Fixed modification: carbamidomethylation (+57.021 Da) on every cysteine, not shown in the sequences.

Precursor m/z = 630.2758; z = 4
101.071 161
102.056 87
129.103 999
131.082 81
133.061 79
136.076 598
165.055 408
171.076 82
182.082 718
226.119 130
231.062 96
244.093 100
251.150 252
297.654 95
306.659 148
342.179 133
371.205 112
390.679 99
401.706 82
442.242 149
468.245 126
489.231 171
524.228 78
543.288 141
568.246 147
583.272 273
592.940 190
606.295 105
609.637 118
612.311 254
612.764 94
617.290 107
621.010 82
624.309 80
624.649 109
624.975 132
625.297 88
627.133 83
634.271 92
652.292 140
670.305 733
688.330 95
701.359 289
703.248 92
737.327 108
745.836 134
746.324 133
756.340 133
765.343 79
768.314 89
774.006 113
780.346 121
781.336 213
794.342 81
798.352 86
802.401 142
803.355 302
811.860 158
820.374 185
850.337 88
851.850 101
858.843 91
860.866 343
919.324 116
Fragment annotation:
- y(6), 670.305
- y(1), 182.082
- Imm-Y, 136.076
- b(16)++, 860.866
- b(15)++, 803.355
- b(7), 701.359
- y(5), 583.272
- b(6)-H2O, 612.311
- y(7)-NH3, 781.336
- Imm-Q, 101.071
- b(4), 442.242
- b(6)-H2O++, 306.659
- b(8), 802.401
- b(5), 543.288
- y(6)-H2O, 652.292
- b(14)++, 745.836
- b(7)-H2O++, 342.179
- b(2)-NH3, 226.119
- y(4), 468.245
- y(7)-H2O, 780.346
- b(3), 371.205
- b(14)-NH3++, 737.327
- b(16)-H2O++, 851.850
- int(DQ), 244.093
- y(7)-H2O++, 390.679
- int(DD), 231.062
- b(13)++, 688.330
- y(15)++, 858.843
- y(15)-NH3++, 850.337
- Imm-E, 102.056
- y(7), 798.352
- b(8)++, 401.706
- b(15)-H2O++, 794.342
Potential peptides:
1. KNQATSATSEKDNDDDQSDKGTY (0.99)
Calculated monoisotopic mass: 2517.0739 Da | Error: +0.1 ppm | Intensity explained: 58% | Bonds covered: 13 of 22 | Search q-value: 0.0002 | Source protein: Centrosomal protein of 170 kDa (CEP170, Q5SW79) | Position in protein: 480-502 | Taxon: Homo sapiens | Measured neutral mass: 2517.074 Da | Order not shown by the fragments: K1-Q3, S6-A7, S9-N13, K20-T22

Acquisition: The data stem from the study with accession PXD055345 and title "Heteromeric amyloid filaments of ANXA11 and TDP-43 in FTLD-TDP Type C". Biological source: Homo sapiens. The sample: material: prefrontal cortex, sarkosyl-insoluble filament extract; clinical group: FTLD-TDP type C; extract: sarkosyl-insoluble, chymotrypsin digest; fraction: 1. Enzyme: chymotrypsin. MS2 spectra: HCD, acquired on Q Exactive Plus.